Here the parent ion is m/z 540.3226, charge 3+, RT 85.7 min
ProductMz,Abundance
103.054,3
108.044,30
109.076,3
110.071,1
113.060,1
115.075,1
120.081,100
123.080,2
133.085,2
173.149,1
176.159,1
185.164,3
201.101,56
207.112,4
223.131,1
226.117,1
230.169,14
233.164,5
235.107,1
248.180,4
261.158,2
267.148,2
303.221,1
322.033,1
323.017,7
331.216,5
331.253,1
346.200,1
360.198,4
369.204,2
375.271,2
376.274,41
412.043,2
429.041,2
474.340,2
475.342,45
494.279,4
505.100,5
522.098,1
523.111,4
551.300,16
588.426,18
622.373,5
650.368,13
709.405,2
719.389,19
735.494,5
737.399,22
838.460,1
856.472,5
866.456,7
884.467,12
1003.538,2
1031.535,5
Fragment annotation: [(376.274, "y1 +K(tmt)"), (475.342, "y2 +V"), (588.426, "y3 +L"), (735.494, "y4 +F"), (331.216, "b1 +(tmt)-T"), (494.279, "b2 +Y"), (551.300, "b3 +G"), (650.368, "b4 +V"), (737.399, "b5 +S"), (884.467, "b6 +F"), (1031.535, "b7 +F"), (719.389, "b5-H2O"), (866.456, "b6-H2O"), (303.221, "a1"), (622.373, "a4"), (709.405, "a5"), (856.472, "a6"), (1003.538, "a7"), (207.112, "internal SF-CO"), (233.164, "internal FL-CO"), (235.107, "internal SF"), (261.158, "internal FL"), (120.081, "imm(F)"), (230.169, "whole tag")]
Top candidate: (tmt)-TYGVSFFLVK(tmt) (confidence 99%)
PTMs: a TMT 6/10/11-plex tag on the N-terminus and a TMT 6/10/11-plex tag on K10
Elemental formula: C74[13C]8H125N13[15N]2O18
Calculated monoisotopic mass: 1617.9536 Da
Share of listed intensity explained: 71%
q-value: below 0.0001
Order taken from the database: none

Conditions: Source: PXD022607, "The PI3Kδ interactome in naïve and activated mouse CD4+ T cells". organism=Mus musculus. Recorded for this sample: material: CD4+ T cell blasts; extract: streptavidin affinity purification; mixed: p110δ-AviTag vs control pull-down, unstimulated vs TCR-stimulated. The peptides result from digestion with trypsin. Setup: Q Exactive Plus, HCD.